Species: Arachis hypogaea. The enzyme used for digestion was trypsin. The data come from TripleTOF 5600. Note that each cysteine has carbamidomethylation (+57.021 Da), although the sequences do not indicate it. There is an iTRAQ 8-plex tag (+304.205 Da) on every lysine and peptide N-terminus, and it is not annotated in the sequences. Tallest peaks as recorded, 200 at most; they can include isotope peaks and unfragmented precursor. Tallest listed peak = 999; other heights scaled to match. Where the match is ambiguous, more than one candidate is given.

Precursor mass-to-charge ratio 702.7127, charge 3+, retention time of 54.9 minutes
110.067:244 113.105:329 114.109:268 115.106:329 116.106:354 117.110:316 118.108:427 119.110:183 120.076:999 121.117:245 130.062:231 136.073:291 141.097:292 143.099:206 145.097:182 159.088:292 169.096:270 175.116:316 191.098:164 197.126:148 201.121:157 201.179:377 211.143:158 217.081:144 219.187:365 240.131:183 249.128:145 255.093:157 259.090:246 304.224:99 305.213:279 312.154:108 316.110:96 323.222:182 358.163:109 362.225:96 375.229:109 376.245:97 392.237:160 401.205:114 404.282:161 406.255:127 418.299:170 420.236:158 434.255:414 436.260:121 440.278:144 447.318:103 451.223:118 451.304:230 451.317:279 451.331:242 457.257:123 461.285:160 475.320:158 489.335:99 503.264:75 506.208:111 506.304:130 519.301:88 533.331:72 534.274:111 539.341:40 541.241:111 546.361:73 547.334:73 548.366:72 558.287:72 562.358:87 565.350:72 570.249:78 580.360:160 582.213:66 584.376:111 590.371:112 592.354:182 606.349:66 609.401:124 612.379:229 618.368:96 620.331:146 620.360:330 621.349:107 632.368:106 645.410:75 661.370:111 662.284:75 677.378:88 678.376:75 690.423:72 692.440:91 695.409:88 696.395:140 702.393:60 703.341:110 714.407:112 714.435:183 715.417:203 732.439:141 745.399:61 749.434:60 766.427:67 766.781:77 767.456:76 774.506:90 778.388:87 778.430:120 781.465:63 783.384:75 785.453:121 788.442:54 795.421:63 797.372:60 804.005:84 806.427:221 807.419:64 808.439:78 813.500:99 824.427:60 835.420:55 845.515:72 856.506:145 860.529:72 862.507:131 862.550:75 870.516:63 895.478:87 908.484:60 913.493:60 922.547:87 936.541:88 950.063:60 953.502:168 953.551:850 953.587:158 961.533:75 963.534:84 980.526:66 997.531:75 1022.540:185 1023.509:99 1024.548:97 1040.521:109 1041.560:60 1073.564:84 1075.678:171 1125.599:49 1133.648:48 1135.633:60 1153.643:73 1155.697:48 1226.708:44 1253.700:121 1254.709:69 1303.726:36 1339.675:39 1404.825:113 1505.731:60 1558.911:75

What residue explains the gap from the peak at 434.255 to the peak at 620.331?
Peak-to-peak difference 186.076; matches tryptophan (W), residue mass 186.079.

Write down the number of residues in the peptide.
The peptide is 15 residues long.

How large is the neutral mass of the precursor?
Multiplying (m/z − 1.00728) by 3 gives a neutral mass of 2105.116 Da.

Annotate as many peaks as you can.
y1 +R = 175.116, y6 = 714.407, y7 +A = 785.453, y9 +PA = 953.551, y11 +SI = 1153.643, b1 +E = 434.255, b2 +W = 620.331, b3 +W = 806.427, b5 +FS = 1040.521, y6-H2O = 696.395, y7-H2O = 767.456, y8-NH3 2+ = 420.236, y11-H2O = 1135.633, a1 = 406.255, a3 = 778.430, tag ion = 305.213, reporter = 113.105, reporter = 114.109, reporter = 115.106, reporter = 116.106, reporter = 117.110, reporter = 118.108, reporter = 119.110, reporter = 121.117

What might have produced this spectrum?
EWWFSIPAAPVTLER
Est. probability: 0.99

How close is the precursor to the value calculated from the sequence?
The m/z should be 702.7157 in theory, so the error is -4.3 ppm.

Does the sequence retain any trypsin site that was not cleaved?
None.

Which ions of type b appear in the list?
b1, b2, b3 and b5.

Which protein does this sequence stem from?
Uncharacterized protein (Ahy_B05g075083, A0A444Z0I3), residues 671 to 685; it is shared, with other genes numbering 1.